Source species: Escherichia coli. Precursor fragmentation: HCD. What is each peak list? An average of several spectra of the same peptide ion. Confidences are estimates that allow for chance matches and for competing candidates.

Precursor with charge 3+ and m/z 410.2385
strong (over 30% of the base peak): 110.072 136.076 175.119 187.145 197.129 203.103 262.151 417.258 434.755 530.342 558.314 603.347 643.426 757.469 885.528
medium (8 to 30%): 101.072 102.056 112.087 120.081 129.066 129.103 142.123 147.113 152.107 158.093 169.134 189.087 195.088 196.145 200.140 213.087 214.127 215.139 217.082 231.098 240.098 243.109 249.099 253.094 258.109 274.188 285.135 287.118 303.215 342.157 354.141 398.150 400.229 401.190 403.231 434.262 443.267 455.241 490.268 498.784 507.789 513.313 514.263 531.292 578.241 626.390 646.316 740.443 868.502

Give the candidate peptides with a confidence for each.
{"LTEQNIINKR": "confident, 99%"}

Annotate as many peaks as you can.
101.072 (imm. Q); 102.056 (imm. E); 112.087 (imm. R-NH3); 158.093 (y1-NH3); 175.119 (y1); 187.145 (a2); 197.129 (b2-H2O); 203.103 (int TE-CO); 213.087 (int TE-H2O); 215.139 (b2); 231.098 (int TE); 240.098 (int EQ-H2O); 243.109 (int QN); 258.109 (int EQ); 303.215 (y2); 400.229 (y3-NH3); 417.258 (y3); 434.755 (y7-NH3^2); 443.267 (y7^2); 498.784 (y8-H2O^2); 507.789 (y8^2); 513.313 (y4-NH3); 530.342 (y4); 558.314 (y9^2); 643.426 (y5); 740.443 (y6-NH3); 757.469 (y6); 868.502 (y7-NH3); 885.528 (y7)

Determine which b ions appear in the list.
b2.